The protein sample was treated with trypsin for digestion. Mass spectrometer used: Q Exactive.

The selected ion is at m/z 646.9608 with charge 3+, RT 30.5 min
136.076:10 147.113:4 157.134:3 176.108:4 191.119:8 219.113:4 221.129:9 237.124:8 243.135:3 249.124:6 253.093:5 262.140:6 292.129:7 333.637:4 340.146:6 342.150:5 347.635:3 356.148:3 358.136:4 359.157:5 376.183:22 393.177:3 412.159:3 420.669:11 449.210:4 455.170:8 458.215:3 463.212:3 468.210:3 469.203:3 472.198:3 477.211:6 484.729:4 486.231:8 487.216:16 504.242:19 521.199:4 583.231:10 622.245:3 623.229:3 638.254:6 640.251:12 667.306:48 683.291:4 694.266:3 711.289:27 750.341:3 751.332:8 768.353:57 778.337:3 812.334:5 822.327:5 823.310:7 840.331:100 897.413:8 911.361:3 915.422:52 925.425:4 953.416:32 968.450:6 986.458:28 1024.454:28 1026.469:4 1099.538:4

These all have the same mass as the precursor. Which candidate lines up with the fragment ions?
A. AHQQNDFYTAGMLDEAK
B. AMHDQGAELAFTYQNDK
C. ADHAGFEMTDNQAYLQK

Answer: B, AMHDQGAELAFTYQNDK.

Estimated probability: 0.99
Peaks accounted for:
mz,ion
840.33,b8
768.35,y6
915.42,y7
667.31,y5
953.42,b9
1024.45,b10
986.46,y8
711.29,b7
376.18,y3
504.24,y4
487.22,y4-NH3
640.25,b6
420.67,b8++
136.08,immonium Y
583.23,b5
221.13,int(FT-CO)
897.41,y7-H2O
191.12,int(AF-CO)
751.33,y6-NH3
486.23,y4-H2O
455.17,b4
292.13,int(YQ)
823.31,b8-NH3
249.12,int(FT)
262.14,y2
477.21,b9++
968.45,y8-H2O
340.15,b3
812.33,a8
359.16,y3-NH3
822.33,b8-H2O
253.09,int(HD)
925.43,a9
147.11,y1
521.20,int(YQND)
358.14,int(QND)
1099.54,y9
219.11,int(AF)
484.73,y8-H2O++
449.21,y7-H2O++
683.29,a7
347.64,b7-NH3++
412.16,b8-NH3++
243.14,int(EL)
623.23,b6-NH3
356.15,b7++
458.22,y7++
468.21,b9-H2O++
622.25,b6-H2O
694.27,b7-NH3
393.18,int(TYQ)
750.34,y6-H2O